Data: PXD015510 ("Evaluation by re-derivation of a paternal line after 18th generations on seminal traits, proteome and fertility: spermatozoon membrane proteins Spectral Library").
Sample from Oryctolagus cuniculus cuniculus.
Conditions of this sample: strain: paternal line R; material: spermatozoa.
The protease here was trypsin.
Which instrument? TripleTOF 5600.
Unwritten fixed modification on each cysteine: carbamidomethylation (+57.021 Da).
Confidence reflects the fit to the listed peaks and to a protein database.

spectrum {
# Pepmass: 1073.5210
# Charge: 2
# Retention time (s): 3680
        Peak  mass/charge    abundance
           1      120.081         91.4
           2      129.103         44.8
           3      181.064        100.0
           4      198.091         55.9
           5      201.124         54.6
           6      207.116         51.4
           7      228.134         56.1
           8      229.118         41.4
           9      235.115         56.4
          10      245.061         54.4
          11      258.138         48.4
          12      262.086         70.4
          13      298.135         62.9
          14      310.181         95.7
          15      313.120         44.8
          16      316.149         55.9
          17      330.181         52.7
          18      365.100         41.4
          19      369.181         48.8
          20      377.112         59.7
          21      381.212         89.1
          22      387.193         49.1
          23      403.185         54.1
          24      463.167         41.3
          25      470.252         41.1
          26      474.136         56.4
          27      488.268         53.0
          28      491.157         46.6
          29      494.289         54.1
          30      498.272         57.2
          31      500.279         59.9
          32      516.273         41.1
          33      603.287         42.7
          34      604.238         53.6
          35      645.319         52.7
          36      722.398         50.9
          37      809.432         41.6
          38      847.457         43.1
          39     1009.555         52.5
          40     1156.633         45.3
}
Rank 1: NM[+15.9949]DNLDSALFSLSDLLAYK (prob. 0.99)
Monoisotopic mass: 2145.0300 Da; Precursor mass error: -1.2 ppm; Protein: Hemoglobin subunit zeta (GLNE3, A0A1K0GY72); Species: Oryctolagus cuniculus; Precursor neutral mass: 2145.027 Da
Annotated peaks: 120.081 is imm F | 129.103 is y1-H2O | 245.061 is b2-NH3 | 262.086 is b2 | 310.181 is y2 | 316.149 is internal LDS | 377.112 is b3 | 381.212 is y3 | 403.185 is internal SLSD | 474.136 is b4-NH3 | 491.157 is b4 | 494.289 is y4 | 604.238 is b5 | 722.398 is y6 | 809.432 is y7 | 1009.555 is y9 | 1156.633 is y10